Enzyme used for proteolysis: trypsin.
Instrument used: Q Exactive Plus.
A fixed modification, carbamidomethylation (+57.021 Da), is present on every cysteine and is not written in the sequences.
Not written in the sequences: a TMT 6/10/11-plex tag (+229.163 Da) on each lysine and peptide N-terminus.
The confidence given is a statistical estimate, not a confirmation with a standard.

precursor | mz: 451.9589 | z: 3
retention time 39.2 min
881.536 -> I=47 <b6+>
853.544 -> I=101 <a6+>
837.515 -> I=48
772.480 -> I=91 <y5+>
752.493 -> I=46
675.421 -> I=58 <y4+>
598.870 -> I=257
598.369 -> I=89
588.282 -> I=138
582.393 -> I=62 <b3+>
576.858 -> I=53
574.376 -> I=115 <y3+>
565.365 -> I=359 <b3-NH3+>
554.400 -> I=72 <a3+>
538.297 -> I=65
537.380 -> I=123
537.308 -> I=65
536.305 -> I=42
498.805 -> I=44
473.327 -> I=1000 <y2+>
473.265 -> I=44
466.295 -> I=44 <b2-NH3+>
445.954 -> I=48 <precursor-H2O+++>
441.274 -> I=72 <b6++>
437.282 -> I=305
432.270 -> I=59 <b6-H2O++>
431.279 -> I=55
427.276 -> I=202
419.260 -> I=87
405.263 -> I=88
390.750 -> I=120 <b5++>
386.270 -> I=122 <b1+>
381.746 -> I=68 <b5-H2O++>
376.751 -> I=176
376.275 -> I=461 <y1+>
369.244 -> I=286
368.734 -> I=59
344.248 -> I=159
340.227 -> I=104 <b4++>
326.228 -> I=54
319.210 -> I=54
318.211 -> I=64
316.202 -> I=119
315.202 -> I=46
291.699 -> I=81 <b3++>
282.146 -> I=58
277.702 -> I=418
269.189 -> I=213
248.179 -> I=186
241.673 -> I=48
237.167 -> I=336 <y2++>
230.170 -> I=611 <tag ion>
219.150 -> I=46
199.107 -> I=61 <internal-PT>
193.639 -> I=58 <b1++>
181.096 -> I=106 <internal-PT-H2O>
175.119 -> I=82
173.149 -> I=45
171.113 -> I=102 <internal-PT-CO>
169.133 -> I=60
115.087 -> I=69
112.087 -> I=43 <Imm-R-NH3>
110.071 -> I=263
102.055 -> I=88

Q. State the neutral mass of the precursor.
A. The neutral mass is 1352.855 Da, from (m/z − 1.00728) × 3.

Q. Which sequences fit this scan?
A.
1) RPVPTTPK | 0.99

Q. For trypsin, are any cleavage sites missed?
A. None were missed.

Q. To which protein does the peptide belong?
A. Ig-like domain-containing protein (A0A3Q1LPG0), residues 103 to 110 (other genes whose proteins hold it: 1).

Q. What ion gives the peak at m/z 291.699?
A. For m/z 291.699, the assignment is b3++: the first 3 residues (RPV), charge 2+.